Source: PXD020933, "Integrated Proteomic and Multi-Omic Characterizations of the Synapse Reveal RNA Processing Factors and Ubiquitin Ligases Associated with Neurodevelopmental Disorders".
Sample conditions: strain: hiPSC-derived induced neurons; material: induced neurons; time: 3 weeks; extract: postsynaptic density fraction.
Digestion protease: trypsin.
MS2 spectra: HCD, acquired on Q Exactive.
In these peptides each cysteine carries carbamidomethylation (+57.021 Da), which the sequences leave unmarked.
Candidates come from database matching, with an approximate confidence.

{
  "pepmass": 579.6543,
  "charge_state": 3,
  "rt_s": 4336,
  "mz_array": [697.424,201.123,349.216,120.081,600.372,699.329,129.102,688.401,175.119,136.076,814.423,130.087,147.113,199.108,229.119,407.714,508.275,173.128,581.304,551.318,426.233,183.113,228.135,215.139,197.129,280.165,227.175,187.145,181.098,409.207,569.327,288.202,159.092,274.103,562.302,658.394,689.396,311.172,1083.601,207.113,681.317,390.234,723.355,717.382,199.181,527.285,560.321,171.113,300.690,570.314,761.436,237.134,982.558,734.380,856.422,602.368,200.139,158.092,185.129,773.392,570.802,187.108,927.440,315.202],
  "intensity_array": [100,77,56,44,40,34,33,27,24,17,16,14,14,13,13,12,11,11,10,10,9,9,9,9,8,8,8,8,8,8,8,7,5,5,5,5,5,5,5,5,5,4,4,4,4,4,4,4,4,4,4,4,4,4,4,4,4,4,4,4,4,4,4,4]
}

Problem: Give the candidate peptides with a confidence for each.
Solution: DLPTVQTGDIPPLSGVK, very strong, 99%

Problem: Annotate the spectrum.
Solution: {"129.102": "y1-H2O", "130.087": "y1-NH3", "147.113": "y1", "171.113": "int. PT-CO", "181.098": "int. PT-H2O", "187.108": "y4-NH3++", "199.108": "int. PT", "200.139": "int. VQ-CO", "201.123": "a2", "228.135": "int. VQ", "229.119": "b2", "274.103": "int. TGD", "300.690": "y6++", "349.216": "y7++", "390.234": "y4", "409.207": "b4-H2O", "426.233": "int. PTVQ", "508.275": "b5-H2O", "527.285": "int. PTVQT", "551.318": "int. PPLSGV", "600.372": "y6", "697.424": "y7", "927.440": "b9", "982.558": "y10", "1083.601": "y11"}

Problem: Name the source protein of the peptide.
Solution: Ankyrin-2 (ANK2, Q01484, Homo sapiens), residues 3224 to 3240.